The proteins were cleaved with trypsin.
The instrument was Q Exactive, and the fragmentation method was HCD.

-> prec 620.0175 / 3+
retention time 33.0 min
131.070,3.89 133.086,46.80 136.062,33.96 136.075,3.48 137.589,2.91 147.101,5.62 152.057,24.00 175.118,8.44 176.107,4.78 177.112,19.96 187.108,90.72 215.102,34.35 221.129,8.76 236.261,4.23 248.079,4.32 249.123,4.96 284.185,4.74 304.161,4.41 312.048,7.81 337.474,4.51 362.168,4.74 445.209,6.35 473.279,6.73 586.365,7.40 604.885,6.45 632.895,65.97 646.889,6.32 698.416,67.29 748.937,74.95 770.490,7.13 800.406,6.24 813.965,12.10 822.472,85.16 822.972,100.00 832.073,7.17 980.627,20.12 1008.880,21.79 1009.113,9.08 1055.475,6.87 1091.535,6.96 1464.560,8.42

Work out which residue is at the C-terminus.
R = arginine.

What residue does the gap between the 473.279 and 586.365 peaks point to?
The match is leucine or isoleucine (L/I): gap 113.086, residue mass 113.084.

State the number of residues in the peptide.
Peptide length = 17 residues.

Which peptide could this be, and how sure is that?
#1 DVFTMGARPIALLNALR (near certain)

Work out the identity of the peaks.
175.118 -> y1; 187.108 -> a2; 215.102 -> b2; 221.129 -> int(FT-CO); 249.123 -> int(FT); 362.168 -> b3; 445.209 -> b4-H2O; 473.279 -> y4; 586.365 -> y5; 632.895 -> y12++; 698.416 -> y13++; 748.937 -> y14++; 770.490 -> y7; 813.965 -> y15-NH3++; 822.472 -> y15++; 822.972 -> y15++ M+1; 980.627 -> y9

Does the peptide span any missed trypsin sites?
Missed cleavages: none.

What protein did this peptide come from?
Phosphoribosylformylglycinamidine synthase subunit PurL (purL, Q9A5F0), residues 120 to 136.

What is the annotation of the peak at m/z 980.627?
It is y9 at m/z 980.627: the last 9 residues (PIALLNALR), charge 1+.

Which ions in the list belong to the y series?
y1, y4, y5, y7, y9, y12, y13, y14 and y15.